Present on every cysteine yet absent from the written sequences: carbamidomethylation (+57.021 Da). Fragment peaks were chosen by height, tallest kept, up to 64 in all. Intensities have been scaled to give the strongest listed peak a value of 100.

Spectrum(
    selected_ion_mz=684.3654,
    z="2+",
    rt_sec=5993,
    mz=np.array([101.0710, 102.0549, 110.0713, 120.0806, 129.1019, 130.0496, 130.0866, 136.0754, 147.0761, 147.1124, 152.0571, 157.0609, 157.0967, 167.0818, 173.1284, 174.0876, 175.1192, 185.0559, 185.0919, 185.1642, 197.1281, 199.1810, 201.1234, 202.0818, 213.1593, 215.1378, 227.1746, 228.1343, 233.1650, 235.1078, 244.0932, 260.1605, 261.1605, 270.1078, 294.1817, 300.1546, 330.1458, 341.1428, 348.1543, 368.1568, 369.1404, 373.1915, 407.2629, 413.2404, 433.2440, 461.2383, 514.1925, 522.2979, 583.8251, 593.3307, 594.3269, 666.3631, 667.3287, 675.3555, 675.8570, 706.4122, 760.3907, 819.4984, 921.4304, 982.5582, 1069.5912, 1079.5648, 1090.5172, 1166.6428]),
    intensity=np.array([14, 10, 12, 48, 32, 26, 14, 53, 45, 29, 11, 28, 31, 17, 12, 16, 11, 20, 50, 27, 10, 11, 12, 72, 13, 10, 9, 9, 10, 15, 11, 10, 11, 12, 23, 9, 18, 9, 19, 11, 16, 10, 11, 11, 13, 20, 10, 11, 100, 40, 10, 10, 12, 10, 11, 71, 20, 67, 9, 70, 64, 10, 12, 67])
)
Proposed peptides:
* SNPSYIIADIFK	0.99
PTMs: none | Share of listed intensity explained: 71% | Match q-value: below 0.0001 | Observed mass: 1366.716 Da | Residues the ladder does not order: S1-N2, A8-D9
Marked peaks:
- 120.08: Imm-F
- 129.10: y_1-H2O
- 130.09: y_1-NH3
- 136.08: Imm-Y
- 147.11: y_1
- 157.10: PS-CO internal
- 167.08: PS-H2O internal
- 174.09: a_2
- 185.06: b_2-NH3
- 185.09: PS internal
- 199.18: II-CO internal
- 202.08: b_2
- 227.17: II internal
- 233.17: IF-CO internal
- 261.16: IF internal
- 294.18: y_2
- 300.15: IAD internal
- 330.15: PSY-H2O internal
- 348.15: PSY internal
- 368.16: b_4-H2O
- 369.14: b_4-NH3
- 407.26: y_3
- 413.24: IIAD internal
- 461.24: PSYI internal
- 583.83: y_10 2+
- 593.33: y_5
- 675.36: parent-H2O 2+
- 675.86: parent-H2O 2+ iso1
- 706.41: y_6
- 819.50: y_7
- 982.56: y_8
- 1069.59: y_9
- 1166.64: y_10

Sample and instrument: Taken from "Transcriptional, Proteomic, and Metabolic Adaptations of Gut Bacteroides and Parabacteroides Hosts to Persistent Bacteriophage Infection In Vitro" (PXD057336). The digestion used trypsin. Instrument = Orbitrap Exploris 480; fragmentation = HCD.